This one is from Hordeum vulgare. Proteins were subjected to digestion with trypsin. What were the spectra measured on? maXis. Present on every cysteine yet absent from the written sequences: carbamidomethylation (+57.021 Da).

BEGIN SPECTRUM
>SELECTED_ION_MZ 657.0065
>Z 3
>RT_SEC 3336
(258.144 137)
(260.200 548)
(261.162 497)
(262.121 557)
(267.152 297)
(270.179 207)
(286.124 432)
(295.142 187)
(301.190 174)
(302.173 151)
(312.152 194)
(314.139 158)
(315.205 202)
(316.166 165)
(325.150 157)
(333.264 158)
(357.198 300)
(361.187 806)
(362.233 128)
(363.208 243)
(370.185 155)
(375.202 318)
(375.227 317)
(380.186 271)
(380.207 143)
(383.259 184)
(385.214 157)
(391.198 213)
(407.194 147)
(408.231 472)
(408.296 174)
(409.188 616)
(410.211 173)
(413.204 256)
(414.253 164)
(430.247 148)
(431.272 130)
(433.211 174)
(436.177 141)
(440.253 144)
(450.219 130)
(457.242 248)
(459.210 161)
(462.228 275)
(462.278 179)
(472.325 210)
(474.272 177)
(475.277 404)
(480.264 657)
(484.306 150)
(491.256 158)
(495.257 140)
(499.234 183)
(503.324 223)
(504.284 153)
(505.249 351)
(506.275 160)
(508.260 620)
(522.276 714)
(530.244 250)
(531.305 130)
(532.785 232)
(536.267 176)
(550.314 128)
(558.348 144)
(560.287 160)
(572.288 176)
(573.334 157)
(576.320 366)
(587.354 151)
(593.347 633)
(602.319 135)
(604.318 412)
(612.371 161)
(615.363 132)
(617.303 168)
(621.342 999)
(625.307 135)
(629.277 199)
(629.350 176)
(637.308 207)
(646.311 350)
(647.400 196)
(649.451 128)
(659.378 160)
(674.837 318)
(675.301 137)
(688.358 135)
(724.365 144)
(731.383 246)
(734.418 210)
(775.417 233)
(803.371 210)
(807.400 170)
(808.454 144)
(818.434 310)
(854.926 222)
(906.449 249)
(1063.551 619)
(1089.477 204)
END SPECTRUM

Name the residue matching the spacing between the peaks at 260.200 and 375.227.
For a gap of 115.027, the match is aspartate (D), with residue mass 115.027.

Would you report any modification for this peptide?
None to report.

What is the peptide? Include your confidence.
IFFNVPGMPFSNDKDLK
Match confidence: 99%

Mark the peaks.
260.200 is y2 | 261.162 is b2 | 286.124 is int. PGM | 361.187 is int. FNV | 375.227 is y3 | 408.231 is b3 | 409.188 is int. FFN | 410.211 is y7 2+ | 503.324 is y4 | 505.249 is b4-NH3 | 508.260 is int. FFNV | 522.276 is b4 | 530.244 is int. PGMPF | 593.347 is a5 | 604.318 is b5-NH3 | 617.303 is y11-H2O 2+ | 621.342 is b5 | 674.837 is y12 2+ | 724.365 is y13 2+ | 775.417 is b7 | 854.926 is y15 2+ | 906.449 is b8 | 1063.551 is y9

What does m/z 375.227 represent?
The signal at m/z 375.227 corresponds to y3, namely the last 3 residues (DLK), charge 1+.

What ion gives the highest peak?
The ion b5 gives the peak at m/z 621.342; it corresponds to the first 5 residues (IFFNV), charge 1+.

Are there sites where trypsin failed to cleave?
1 (after K14).